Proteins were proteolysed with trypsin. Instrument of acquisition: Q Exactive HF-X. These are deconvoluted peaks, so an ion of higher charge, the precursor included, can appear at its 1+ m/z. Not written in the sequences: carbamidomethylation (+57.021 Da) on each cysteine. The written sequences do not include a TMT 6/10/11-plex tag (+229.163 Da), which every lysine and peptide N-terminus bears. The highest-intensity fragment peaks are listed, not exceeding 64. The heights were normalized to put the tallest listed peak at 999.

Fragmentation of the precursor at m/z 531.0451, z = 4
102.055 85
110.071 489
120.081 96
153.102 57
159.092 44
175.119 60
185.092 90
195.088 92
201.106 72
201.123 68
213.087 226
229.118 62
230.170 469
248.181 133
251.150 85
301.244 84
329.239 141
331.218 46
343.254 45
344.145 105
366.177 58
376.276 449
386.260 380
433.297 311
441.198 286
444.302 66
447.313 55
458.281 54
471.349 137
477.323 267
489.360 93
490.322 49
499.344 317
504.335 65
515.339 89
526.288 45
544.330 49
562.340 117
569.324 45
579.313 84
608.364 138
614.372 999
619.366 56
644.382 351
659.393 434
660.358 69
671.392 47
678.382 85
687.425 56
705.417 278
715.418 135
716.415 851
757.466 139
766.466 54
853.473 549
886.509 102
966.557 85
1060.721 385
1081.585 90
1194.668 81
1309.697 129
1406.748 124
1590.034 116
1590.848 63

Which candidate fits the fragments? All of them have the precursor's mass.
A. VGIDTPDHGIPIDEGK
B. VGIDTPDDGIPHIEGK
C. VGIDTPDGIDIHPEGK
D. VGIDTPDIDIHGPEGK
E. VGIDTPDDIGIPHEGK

Select D (VGIDTPDIDIHGPEGK).

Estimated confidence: almost certain, 99%
Assignments:
imm(E) 102.055
imm(H) 110.071
internal PD-CO 185.092
internal HG 195.088
internal ID-CO 201.123
internal PD 213.087
internal ID 229.118
tag ion 230.170
internal IH 251.150
a1 301.244
b1 329.239
internal DID 344.145
internal DIH 366.177
y1 376.276
b2 386.260
y2 433.297
internal PDID 441.198
a3 471.349
b3 499.344
y3-H2O 544.330
y3 562.340
y14³⁺ 579.313
b4 614.372
y4 659.393
a5 687.425
b5 715.418
y5 716.415
y6 853.473
y7 966.557
y8 1081.585
y9 1194.668
y10 1309.697
y11 1406.748